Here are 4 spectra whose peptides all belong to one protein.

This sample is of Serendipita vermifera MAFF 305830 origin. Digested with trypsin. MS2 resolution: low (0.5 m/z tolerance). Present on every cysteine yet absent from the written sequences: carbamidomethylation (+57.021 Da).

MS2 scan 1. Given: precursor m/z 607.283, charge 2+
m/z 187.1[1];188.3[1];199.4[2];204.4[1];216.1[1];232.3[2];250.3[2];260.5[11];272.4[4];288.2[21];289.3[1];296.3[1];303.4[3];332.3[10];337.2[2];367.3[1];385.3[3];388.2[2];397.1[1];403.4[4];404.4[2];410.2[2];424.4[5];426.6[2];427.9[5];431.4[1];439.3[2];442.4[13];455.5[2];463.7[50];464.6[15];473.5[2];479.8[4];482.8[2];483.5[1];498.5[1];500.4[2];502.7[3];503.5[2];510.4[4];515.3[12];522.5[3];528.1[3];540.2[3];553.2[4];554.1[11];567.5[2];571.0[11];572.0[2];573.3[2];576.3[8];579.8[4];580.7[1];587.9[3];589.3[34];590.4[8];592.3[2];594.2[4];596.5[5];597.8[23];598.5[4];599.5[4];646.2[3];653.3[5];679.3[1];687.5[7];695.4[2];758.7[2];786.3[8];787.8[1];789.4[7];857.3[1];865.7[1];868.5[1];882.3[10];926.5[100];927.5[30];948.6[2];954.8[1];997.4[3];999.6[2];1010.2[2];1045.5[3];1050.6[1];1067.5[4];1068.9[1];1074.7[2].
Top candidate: TWPGGQYGYGK [fairly high, 90%]
Annotation:
| m/z | ion |
|---|---|
| 926.5 | y9 |
| 463.7 | y9++ |
| 288.2 | b2 |
| 385.3 | b3 |
| 442.4 | b4 |
| 1067.5 | b10 |
| 598.5 | p-H2O++ |
| 927.5 | y9 M+1 |

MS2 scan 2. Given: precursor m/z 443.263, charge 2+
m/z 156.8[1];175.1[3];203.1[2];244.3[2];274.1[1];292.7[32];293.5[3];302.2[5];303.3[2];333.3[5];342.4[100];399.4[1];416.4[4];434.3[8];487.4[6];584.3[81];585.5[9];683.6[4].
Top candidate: SDVPAIKR [high, 99%]
Annotation:
| m/z | ion |
|---|---|
| 303.3 | y2 |
| 416.4 | y3 |
| 487.4 | y4 |
| 584.3 | y5 |
| 292.7 | y5++ |
| 683.6 | y6 |
| 342.4 | y6++ |
| 203.1 | b2 |
| 302.2 | b3 |
| 434.3 | p-H2O++ |
| 585.5 | y5 M+1 |

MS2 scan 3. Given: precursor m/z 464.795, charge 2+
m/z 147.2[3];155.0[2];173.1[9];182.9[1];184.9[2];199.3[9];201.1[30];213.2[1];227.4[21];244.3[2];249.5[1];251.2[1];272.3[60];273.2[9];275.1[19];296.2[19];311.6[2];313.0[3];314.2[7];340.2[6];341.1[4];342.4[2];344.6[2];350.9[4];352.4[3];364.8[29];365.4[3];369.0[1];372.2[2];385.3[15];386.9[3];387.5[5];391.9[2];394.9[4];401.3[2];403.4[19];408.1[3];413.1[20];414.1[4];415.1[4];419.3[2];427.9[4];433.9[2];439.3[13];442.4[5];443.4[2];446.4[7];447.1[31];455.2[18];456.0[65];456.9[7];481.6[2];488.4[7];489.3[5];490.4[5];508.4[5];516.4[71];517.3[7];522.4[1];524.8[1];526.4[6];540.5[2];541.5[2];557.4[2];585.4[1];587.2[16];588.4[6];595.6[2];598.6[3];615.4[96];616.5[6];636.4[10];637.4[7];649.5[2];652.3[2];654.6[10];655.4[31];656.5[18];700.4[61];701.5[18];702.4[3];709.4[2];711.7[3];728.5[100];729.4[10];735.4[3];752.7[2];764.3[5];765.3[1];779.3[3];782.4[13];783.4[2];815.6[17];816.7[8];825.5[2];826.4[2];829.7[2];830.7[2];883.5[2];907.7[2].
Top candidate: LSIVIQGAK [high, 99%]
Annotation:
| m/z | ion |
|---|---|
| 147.2 | y1 |
| 275.1 | y3 |
| 403.4 | y4 |
| 516.4 | y5 |
| 615.4 | y6 |
| 728.5 | y7 |
| 364.8 | y7++ |
| 815.6 | y8 |
| 201.1 | b2 |
| 314.2 | b3 |
| 413.1 | b4 |
| 526.4 | b5 |
| 654.6 | b6 |
| 782.4 | b8 |
| 296.2 | b3-H2O |
| 508.4 | b5-H2O |
| 636.4 | b6-H2O |
| 173.1 | a2 |
| 385.3 | a4 or y4-H2O |
| 456.0 | p-H2O++ |
| 414.1 | b4 M+1 |
| 517.3 | y5 M+1 |
| 616.5 | y6 M+1 |
| 729.4 | y7 M+1 |
| 783.4 | b8 M+1 |
| 816.7 | y8 M+1 |

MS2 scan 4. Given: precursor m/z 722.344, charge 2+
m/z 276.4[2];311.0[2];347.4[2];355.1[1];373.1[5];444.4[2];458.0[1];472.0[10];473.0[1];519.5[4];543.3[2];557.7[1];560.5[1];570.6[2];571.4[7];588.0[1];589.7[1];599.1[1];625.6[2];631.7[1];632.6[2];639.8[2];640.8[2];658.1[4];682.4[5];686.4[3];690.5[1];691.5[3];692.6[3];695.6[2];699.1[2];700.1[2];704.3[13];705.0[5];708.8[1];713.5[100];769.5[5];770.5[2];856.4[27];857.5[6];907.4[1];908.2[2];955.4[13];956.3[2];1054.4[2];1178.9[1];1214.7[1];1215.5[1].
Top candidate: QTCVVSSYGDVTK [high, 99%]
Annotation:
| m/z | ion |
|---|---|
| 519.5 | y5 |
| 682.4 | y6 |
| 769.5 | y7 |
| 856.4 | y8 |
| 955.4 | y9 |
| 1054.4 | y10 |
| 373.1 | b3-NH3 |
| 472.0 | b4-NH3 |
| 571.4 | b5-NH3 |
| 713.5 | p-H2O++ |
| 473.0 | b4-NH3 M+1 |
| 770.5 | y7 M+1 |
| 857.5 | y8 M+1 |
| 956.3 | y9 M+1 |

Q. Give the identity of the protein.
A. galacturonan 1,4-alpha-galacturonidase (M408DRAFT_66885, A0A0C2XLR1).

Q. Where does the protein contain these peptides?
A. QTCVVSSYGDVTK (26-38), SDVPAIKR (39-46), LSIVIQGAK (110-118), TWPGGQYGYGK (299-309).

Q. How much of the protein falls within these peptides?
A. Coverage 10% (41/414 residues).